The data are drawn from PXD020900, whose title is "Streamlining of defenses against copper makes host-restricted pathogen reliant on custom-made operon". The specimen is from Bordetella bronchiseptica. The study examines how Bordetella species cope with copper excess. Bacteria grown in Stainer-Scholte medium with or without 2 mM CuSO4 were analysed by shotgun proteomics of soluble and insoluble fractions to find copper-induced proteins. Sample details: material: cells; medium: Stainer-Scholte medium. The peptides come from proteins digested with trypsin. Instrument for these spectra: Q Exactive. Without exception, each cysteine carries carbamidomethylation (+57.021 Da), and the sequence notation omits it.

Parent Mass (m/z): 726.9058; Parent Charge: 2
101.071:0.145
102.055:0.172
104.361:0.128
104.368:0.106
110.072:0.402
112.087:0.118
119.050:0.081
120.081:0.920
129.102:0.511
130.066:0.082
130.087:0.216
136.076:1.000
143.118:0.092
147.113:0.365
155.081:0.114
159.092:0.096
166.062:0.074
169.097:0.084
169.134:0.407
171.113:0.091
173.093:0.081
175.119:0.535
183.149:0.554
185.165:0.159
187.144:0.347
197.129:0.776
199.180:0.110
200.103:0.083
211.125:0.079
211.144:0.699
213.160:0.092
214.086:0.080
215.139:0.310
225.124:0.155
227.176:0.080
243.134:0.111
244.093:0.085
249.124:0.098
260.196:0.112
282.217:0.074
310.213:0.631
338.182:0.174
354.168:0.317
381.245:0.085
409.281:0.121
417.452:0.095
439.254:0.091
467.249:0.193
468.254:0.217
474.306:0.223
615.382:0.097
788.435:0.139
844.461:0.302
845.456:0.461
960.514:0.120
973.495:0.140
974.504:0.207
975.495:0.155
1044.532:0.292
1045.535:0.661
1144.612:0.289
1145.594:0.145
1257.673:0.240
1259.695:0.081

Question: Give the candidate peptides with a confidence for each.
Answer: {"VPLVAEGPTDVLSR": "99%"}

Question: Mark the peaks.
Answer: 175.119 y1, 474.306 y4, 844.461 y8, 973.495 y9, 1044.532 y10, 197.129 b2, 310.213 b3, 409.281 b4, 169.134 a2, 282.217 a3, 102.055 E immonium, 112.087 R-NH3 immonium

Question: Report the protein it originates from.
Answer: Valine--tRNA ligase (valS, Q7WHM6), residues 839 to 852.

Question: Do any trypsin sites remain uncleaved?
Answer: Count: 0.

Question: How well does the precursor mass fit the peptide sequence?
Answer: Using the theoretical m/z of 726.9065, one obtains an error of -0.9 ppm.

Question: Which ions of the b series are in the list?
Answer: b2, b3 and b4.